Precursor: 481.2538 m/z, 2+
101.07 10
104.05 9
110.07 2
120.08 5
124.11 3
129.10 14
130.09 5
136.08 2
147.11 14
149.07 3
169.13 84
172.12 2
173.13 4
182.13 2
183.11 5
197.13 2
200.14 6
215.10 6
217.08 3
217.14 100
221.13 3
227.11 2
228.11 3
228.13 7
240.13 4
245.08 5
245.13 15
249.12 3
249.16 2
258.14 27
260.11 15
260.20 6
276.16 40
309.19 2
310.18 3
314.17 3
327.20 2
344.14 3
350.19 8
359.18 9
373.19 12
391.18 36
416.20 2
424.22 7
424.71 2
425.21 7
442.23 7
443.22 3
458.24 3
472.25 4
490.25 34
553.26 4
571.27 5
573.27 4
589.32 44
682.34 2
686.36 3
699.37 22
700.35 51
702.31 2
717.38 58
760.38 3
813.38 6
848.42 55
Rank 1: IMQVVDEK
ID confidence: high, 99%
Modifications: none
Molecular formula: C41H72N10O14S
Matched intensity: 77%
Protein: Acid ceramidase (ASAH1, Q13510)
Organism: Homo sapiens
Precursor neutral mass: 960.493 Da
Fragment ions: 101.07 -> immonium Q; 104.05 -> immonium M; 129.10 -> y1-H2O+; 130.09 -> y1-NH3+; 147.11 -> y1+; 200.14 -> QV-CO internal; 215.10 -> VD internal; 217.08 -> DE-CO internal; 217.14 -> a2+; 228.13 -> QV internal; 245.08 -> DE internal; 245.13 -> b2+; 258.14 -> y2-H2O+; 260.11 -> MQ internal; 276.16 -> y2+; 314.17 -> VVD internal; 327.20 -> QVV internal; 344.14 -> VDE internal; 350.19 -> y6-H2O++; 359.18 -> MQV internal; 373.19 -> b3+; 391.18 -> y3+; 416.20 -> y7-NH3++; 424.71 -> y7++; 442.23 -> QVVD internal; 458.24 -> MQVV internal; 472.25 -> precursor-H2O++; 490.25 -> y4+; 589.32 -> y5+; 699.37 -> y6-H2O+; 700.35 -> y6-NH3+; 717.38 -> y6+; 848.42 -> y7+

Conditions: The sample was prepared from Homo sapiens. Conditions of this sample: material: retinal pigment epithelium, organelle-enriched fraction; clinical group: early AMD (Minnesota Grading System stage 2). Protease: trypsin. Acquisition instrument: Orbitrap Fusion Lumos.